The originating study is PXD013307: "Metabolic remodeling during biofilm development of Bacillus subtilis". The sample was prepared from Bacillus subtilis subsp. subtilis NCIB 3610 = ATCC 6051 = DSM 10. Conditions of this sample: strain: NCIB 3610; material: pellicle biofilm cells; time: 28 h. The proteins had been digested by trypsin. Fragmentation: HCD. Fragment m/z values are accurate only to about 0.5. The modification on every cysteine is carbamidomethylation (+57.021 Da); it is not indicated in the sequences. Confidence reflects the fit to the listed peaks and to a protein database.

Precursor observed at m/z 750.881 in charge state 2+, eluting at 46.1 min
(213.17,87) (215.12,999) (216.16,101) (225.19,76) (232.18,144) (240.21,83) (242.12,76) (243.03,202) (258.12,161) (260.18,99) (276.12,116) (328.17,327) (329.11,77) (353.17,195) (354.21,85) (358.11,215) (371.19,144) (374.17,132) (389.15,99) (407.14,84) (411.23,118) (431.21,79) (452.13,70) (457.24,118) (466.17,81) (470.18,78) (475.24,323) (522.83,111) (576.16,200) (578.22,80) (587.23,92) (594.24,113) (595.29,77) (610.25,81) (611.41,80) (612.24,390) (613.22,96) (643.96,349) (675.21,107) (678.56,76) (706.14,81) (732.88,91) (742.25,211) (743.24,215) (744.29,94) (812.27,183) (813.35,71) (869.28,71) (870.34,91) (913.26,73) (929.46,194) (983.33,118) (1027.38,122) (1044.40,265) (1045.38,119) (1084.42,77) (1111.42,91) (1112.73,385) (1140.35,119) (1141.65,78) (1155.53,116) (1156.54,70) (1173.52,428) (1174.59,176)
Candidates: {"TIIEDWMHTNLK": "99%"}
PTMs: none; Intensity explained: 49%; Bonds covered: 9 of 11; Observed mass: 1499.747 Da; Order taken from the database: T1-I2, L11-K12
Fragment matches: y2 at 260.18, y3 at 374.17, y4 at 475.24, y5 at 612.24, y6 at 743.24, y7 at 929.46, y8 at 1044.40, y8(2+) at 522.83, y9 at 1173.52, y9(2+) at 587.23, y10(2+) at 643.96, b2 at 215.12, b3 at 328.17, b4 at 457.24, y2-H2O at 242.12, y8-NH3 at 1027.38, y9-H2O(2+) at 578.22, y5 13C at 613.22, y6 13C at 744.29, y8 13C at 1045.38, y9 13C at 1174.59